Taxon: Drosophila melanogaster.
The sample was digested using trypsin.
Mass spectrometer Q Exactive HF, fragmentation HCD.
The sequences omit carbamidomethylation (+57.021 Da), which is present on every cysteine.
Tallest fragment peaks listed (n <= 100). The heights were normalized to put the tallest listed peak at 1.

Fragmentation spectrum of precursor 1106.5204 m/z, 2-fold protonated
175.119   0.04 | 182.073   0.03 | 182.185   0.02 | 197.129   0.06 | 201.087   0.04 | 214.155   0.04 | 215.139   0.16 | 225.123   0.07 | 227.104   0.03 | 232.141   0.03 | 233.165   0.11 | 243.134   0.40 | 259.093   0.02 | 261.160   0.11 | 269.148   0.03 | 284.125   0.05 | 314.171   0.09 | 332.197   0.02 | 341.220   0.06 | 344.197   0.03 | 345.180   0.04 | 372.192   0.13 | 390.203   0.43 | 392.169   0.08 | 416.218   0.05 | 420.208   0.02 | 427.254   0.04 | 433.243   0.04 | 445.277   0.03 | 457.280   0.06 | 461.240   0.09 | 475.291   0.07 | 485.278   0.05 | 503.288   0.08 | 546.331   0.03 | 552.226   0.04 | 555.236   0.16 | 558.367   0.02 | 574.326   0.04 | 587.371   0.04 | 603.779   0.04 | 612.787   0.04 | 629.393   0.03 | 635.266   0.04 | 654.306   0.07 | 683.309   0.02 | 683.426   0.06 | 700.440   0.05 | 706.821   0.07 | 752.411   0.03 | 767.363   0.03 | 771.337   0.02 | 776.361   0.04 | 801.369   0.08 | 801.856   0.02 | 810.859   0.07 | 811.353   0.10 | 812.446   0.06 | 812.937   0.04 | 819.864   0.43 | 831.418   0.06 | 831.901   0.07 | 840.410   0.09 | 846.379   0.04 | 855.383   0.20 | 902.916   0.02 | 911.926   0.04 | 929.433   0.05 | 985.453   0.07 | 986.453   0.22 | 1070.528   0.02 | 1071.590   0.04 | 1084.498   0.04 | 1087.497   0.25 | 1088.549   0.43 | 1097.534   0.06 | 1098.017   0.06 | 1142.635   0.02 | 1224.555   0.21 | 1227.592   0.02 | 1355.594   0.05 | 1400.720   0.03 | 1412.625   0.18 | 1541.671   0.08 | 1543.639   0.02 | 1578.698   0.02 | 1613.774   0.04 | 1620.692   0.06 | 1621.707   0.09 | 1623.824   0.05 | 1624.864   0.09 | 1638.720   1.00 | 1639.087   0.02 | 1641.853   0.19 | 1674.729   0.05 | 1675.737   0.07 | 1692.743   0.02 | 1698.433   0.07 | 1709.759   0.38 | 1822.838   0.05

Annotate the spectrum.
{"175.119": "y1+ +R", "232.141": "y2+ +G", "392.169": "y3+ +C", "555.236": "y4+ +Y", "654.306": "y5+ +V", "801.369": "y6+ +F", "929.433": "y7+ +Q", "986.453": "y8+ +G", "1087.497": "y9+ +T", "1224.555": "y10+ +H", "612.787": "y10++", "1355.594": "y11+ +M", "1412.625": "y12+ +G", "706.821": "y12++", "1541.671": "y13+ +E", "771.337": "y13++", "1638.720": "y14+ +P", "819.864": "y14++", "1709.759": "y15+ +A", "855.383": "y15++", "1822.838": "y16+ +I", "911.926": "y16++", "985.453": "y17++ +F", "243.134": "b2+ +EL", "390.203": "b3+ +F", "503.288": "b4+ +I", "574.326": "b5+ +A", "603.779": "y10-H2O++", "1620.692": "y14-H2O+", "1621.707": "y14-NH3+", "810.859": "y14-H2O++", "811.353": "y14-NH3++", "1692.743": "y15-NH3+", "846.379": "y15-H2O++", "902.916": "y16-H2O++", "225.123": "b2-H2O+", "372.192": "b3-H2O+", "485.278": "b4-H2O+", "215.139": "a2+", "475.291": "a4+", "546.331": "a5+", "1098.017": "precursor-NH3++", "227.104": "internal-PE", "233.165": "internal-LF-CO", "261.160": "internal-LF", "284.125": "internal-PEG", "332.197": "internal-FIA", "552.226": "internal-PEGMH"}

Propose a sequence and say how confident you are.
ELFIAPEGMHTGQFVYCGR (99%)

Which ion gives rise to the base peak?
The peak at m/z 1638.720 is assigned to y14+, which represents the last 14 residues (PEGMHTGQFVYCGR), charge 1+.

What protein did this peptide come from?
Large ribosomal subunit protein uL2 (RpL8, Q9V3G1), residues 74 to 92; number of other genes with the same peptide: 1.